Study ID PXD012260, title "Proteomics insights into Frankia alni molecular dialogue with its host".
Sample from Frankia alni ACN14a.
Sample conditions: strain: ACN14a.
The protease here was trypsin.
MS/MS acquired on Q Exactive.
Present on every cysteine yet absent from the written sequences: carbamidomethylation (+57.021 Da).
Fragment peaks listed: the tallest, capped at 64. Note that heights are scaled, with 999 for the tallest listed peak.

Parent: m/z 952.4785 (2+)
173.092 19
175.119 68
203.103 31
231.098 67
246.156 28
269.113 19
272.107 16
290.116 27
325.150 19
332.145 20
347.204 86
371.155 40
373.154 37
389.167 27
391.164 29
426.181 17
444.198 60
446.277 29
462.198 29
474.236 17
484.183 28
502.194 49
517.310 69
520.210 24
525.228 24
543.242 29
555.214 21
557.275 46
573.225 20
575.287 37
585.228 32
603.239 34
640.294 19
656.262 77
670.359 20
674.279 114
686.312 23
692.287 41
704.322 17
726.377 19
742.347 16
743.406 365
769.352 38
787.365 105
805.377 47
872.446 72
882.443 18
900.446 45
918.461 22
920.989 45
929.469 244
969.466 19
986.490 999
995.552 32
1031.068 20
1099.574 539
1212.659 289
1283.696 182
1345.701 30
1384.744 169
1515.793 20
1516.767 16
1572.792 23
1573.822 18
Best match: TETGMTALLGGEPEAVTAR
Est. probability: 99%
Modifications: none
Molecular formula: C79H134N22O30S
Calculated mass: 1902.9357 Da
Error: +3.5 ppm
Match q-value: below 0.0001
Protein: [acyl-carrier-protein] S-malonyltransferase (FRAAL5668, Q0RE14)
Protein positions: 129-147
Taxon: Frankia alni
Precursor neutral mass: 1902.942 Da
Assignments: 986.490 = y10 | 1099.574 = y11 | 743.406 = y7 | 1212.659 = y12 | 929.469 = y9 | 1283.696 = y13 | 1384.744 = y14 | 674.279 = b7-H2O | 787.365 = b8-H2O | 347.204 = y3 | 872.446 = y8 | 517.310 = y5 | 175.119 = y1 | 231.098 = b2 | 502.194 = b5-H2O | 805.377 = b8 | 900.446 = b9-H2O | 692.287 = b7 | 371.155 = b4-H2O | 603.239 = b6-H2O | 203.103 = a2 | 391.164 = TGMT internal | 446.277 = y4 | 246.156 = y2 | 389.167 = b4 | 290.116 = TGM internal | 520.210 = b5 | 1572.792 = y16 | 918.461 = b9 | 1515.793 = y15 | 332.145 = b3 | 173.092 = TA internal | 969.466 = y10-NH3 | 726.377 = y7-NH3 | 272.107 = TGM-H2O internal